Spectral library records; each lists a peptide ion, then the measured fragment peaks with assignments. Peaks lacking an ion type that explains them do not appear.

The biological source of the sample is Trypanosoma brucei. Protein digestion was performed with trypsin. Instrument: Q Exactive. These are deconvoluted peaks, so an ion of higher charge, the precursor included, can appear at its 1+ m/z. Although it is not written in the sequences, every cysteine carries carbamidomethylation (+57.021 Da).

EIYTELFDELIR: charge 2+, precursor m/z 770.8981
| 102.056 | 7 | a1
| 120.081 | 29 | immonium F
| 136.076 | 100 | immonium Y
| 175.119 | 35 | y1
| 199.180 | 3 | int LI-CO
| 213.087 | 4 | int TE-H2O
| 215.140 | 91 | a2
| 225.124 | 15 | b2-H2O
| 227.177 | 2 | int LI
| 231.098 | 10 | int TE
| 237.122 | 13 | int YT-CO
| 243.134 | 41 | b2
| 247.108 | 19 | int YT-H2O
| 265.118 | 15 | int YT
| 288.204 | 10 | y2
| 344.183 | 3 | int TEL
| 376.151 | 14 | int YTE-H2O
| 388.190 | 4 | b3-H2O
| 394.164 | 9 | int YTE
| 401.287 | 9 | y3
| 406.202 | 2 | b3
| 489.235 | 12 | b4-H2O
| 507.246 | 2 | b4
| 530.330 | 40 | y4
| 618.277 | 3 | b5-H2O
| 640.834 | 4 | y10-H2O 2+
| 645.358 | 33 | y5
| 792.427 | 87 | y6
| 905.511 | 90 | y7
| 1034.552 | 68 | y8
| 1135.599 | 73 | y9
| 1280.662 | 2 | y10-H2O
| 1298.670 | 58 | y10
Reliability: near certain, 99%

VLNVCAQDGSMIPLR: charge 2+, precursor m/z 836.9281
| 101.072 | 11 | immonium Q
| 133.043 | 7 | immonium C(cam)
| 175.119 | 37 | y1
| 185.165 | 35 | a2
| 186.124 | 24 | int NV-CO
| 213.160 | 35 | b2
| 214.119 | 9 | int NV
| 228.134 | 19 | int LN
| 244.093 | 4 | int QD
| 245.130 | 3 | int MI
| 327.204 | 67 | b3
| 374.148 | 3 | int NVC
| 385.256 | 82 | y3
| 398.276 | 11 | a4
| 426.272 | 8 | b4
| 498.341 | 8 | y4
| 629.386 | 4 | y5
| 773.436 | 51 | y7
| 888.463 | 38 | y8
| 999.503 | 7 | y9-NH3
| 1016.520 | 42 | y9
| 1026.462 | 4 | b10-H2O
| 1087.554 | 73 | y10
| 1230.560 | 9 | y11-NH3
| 1247.588 | 100 | y11
| 1346.658 | 12 | y12
| 1460.692 | 12 | y13
Reliability: near certain, 99%

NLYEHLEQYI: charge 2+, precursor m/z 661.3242
| 101.072 | 17 | immonium Q
| 102.056 | 10 | immonium E
| 110.072 | 16 | immonium H
| 132.103 | 12 | y1
| 136.076 | 100 | immonium Y
| 200.140 | 49 | a2
| 228.135 | 13 | b2
| 295.166 | 16 | y2
| 380.192 | 4 | int EHL
| 391.199 | 7 | b3
| 405.216 | 4 | y3-H2O
| 430.173 | 9 | int YEH
| 502.229 | 4 | b4-H2O
| 508.250 | 10 | int HLEQ
| 520.240 | 4 | b4
| 543.256 | 4 | int LYEH
| 657.301 | 13 | b5
| 742.390 | 4 | a6
| 770.386 | 15 | b6
| 882.406 | 4 | b7-NH3
| 899.429 | 22 | b7
| 1010.463 | 6 | b8-NH3
| 1027.484 | 27 | b8
Reliability: near certain, 99%

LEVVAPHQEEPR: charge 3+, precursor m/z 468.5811
| 101.071 | 3 | immonium Q
| 102.055 | 8 | immonium E
| 110.072 | 14 | immonium H
| 141.102 | 2 | int AP-CO
| 143.118 | 4 | int VA-CO
| 158.093 | 2 | y1-NH3
| 169.097 | 2 | int AP
| 171.113 | 3 | int VA
| 171.149 | 14 | int VV-CO
| 175.119 | 13 | y1
| 199.144 | 15 | int VV
| 201.124 | 7 | int EV-CO
| 207.125 | 2 | int PH-CO
| 211.108 | 2 | int EV-H2O
| 215.139 | 42 | a2
| 229.118 | 7 | int EV
| 235.120 | 11 | int PH
| 243.134 | 30 | b2
| 272.172 | 36 | y2
| 310.177 | 5 | int EVV-H2O
| 328.188 | 4 | int EVV
| 342.203 | 2 | b3
| 401.213 | 3 | y3
| 437.710 | 2 | y7-H2O 2+
| 524.208 | 4 | int HQEE
| 530.259 | 6 | y4
| 621.262 | 6 | int PHQEE
| 640.307 | 2 | y5-H2O
| 658.318 | 26 | y5
| 795.375 | 52 | y6
| 892.428 | 100 | y7
| 963.465 | 33 | y8
| 1062.531 | 13 | y9
| 1161.599 | 8 | y10
| 1272.634 | 3 | y11-H2O
| 1290.644 | 3 | y11
Reliability: near certain, 99%

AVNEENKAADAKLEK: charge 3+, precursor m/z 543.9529
| 102.055 | 7 | immonium E
| 129.103 | 67 | y1-H2O
| 130.087 | 11 | y1-NH3
| 143.118 | 100 | a2
| 147.113 | 26 | y1
| 171.113 | 32 | b2
| 200.140 | 2 | int KA
| 216.098 | 5 | int NE-CO
| 226.083 | 3 | int NE-H2O
| 243.145 | 2 | int NK
| 244.093 | 12 | int NE
| 258.145 | 8 | y2-H2O
| 276.156 | 7 | y2
| 294.690 | 7 | y5 2+
| 373.135 | 4 | int NEE
| 389.240 | 14 | y3
| 517.334 | 2 | y4
| 520.275 | 4 | y14 3+
| 588.374 | 11 | y5
| 599.831 | 2 | y11-H2O 2+
| 664.351 | 9 | y12-H2O 2+
| 664.840 | 5 | y12-NH3 2+
| 703.405 | 8 | y6
| 774.438 | 14 | y7
| 845.478 | 23 | y8
| 1199.625 | 3 | y11-NH3
| 1216.656 | 13 | y11
| 1345.702 | 19 | y12
| 1442.714 | 27 | y13-NH3
| 1459.741 | 100 | y13
| 1558.810 | 4 | y14
Reliability: near certain, 99%